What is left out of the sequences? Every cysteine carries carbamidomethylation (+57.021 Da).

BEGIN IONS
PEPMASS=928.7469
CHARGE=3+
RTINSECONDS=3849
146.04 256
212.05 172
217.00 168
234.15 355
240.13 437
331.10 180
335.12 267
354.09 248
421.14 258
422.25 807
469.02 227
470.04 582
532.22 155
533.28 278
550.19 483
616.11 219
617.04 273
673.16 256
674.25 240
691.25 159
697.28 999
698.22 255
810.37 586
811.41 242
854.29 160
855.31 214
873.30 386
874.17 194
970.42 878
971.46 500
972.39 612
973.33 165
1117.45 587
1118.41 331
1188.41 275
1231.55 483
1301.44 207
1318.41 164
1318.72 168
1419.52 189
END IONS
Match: QQDDFGKAVTDCTSNFCLFQSTSK
How sure: secure, 99%
Calculated mass: 2783.2167 Da
Explained intensity: 80%
Cleavages seen: 12 of 23
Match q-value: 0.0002
Fragment annotation: 234.15 [y(2)]; 335.12 [y(3)]; 422.25 [y(4)]; 212.05 [y(4)^2]; 550.19 [y(5)]; 697.28 [y(6)]; 810.37 [y(7)]; 970.42 [y(8)]; 1117.45 [y(9)]; 1231.55 [y(10)]; 1318.41 [y(11)]; 1419.52 [y(12)]; 691.25 [b(6)]; 217.00 [y(2)-17]; 532.22 [y(5)-18]; 533.28 [y(5)-17]; 1301.44 [y(11)-17]; 354.09 [b(3)-18]; 469.02 [b(4)-18]; 673.16 [b(6)-18]; 873.30 [b(8)-17]; 972.39 [b(9)-17]; 1188.41 [b(11)-17]; 616.11 [b(5)-18 or y(10)^2]; 698.22 [y(6) M+1]; 811.41 [y(7) M+1]; 874.17 [b(8)-17 M+1]; 971.46 [y(8) M+1]; 973.33 [b(9)-17 M+1]; 1118.41 [y(9) M+1]

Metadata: Digestion of the proteins employed trypsin. Fragmentation used: HCD. Low-resolution MS/MS; allow 0.5 m/z on fragment masses.